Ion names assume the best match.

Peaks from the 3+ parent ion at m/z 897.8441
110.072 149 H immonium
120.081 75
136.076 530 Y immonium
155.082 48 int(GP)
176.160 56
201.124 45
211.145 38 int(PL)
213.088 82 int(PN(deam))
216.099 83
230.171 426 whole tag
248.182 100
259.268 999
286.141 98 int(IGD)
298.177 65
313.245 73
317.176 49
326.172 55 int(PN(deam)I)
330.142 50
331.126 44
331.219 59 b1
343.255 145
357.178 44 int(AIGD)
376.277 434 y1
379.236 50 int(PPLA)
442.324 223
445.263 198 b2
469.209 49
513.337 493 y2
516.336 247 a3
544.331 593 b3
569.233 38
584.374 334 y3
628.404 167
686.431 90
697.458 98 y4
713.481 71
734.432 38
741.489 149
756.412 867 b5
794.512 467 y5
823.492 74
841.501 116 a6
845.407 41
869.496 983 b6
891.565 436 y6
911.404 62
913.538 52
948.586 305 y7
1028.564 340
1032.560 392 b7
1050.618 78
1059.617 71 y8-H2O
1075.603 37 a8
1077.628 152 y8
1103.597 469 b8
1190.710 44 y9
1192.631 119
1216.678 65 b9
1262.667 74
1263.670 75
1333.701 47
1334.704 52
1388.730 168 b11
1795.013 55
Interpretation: (tmt)-TNVPN(deam)IYAIGDIIEGPPLAHK(tmt)
How sure: 98%
Modified residues: a TMT 6/10/11-plex tag on the N-terminus, deamidation on N5 and a TMT 6/10/11-plex tag on K21
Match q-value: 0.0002
Protein: Dihydrolipoyl dehydrogenase (pdhD, P21880)
Organism: Bacillus subtilis
Observed mass: 2690.510 Da

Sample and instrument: The sample comes from Bacillus subtilis PY79. Experimental condition: strain: PY79; material: mature spores; extract: high pH reversed-phase peptide fraction; fraction: 4. Protease used: trypsin. The mass spectrometer used for acquisition was Orbitrap Fusion.